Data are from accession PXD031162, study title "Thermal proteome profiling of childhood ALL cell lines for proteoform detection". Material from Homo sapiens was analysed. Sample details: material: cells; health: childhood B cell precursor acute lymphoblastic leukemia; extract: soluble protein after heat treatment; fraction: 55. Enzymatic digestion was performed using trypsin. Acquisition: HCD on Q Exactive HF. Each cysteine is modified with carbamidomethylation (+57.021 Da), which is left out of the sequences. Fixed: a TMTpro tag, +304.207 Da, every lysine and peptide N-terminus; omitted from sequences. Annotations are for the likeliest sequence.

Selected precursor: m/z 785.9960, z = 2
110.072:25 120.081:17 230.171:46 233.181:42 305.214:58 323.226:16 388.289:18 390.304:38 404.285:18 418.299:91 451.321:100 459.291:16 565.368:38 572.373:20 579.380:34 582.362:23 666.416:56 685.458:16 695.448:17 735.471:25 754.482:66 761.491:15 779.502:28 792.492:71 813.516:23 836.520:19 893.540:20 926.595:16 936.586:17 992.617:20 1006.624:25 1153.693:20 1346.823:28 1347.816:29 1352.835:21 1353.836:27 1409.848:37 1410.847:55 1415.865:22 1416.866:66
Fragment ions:
mz,ion
451.321,y1 +K
579.380,y2 +Q
735.471,y4 +GV
792.492,y5 +G
1006.624,y7 +TI
1153.693,y8 +F
418.299,b1 +L
565.368,b2 +F
666.416,b3 +T
779.502,b4 +I
836.520,b5 +G
893.540,b6 +G
992.617,b7 +V
761.491,b4-H2O
390.304,a1
120.081,immonium F
305.214,cleaved tag
Candidates:
  LFTIGGVQK 99%
PTMs: only the fixed ones
Matched intensity: 50%
Species: Homo sapiens
Neutral mass: 1569.977 Da
Stretches of unproven order: none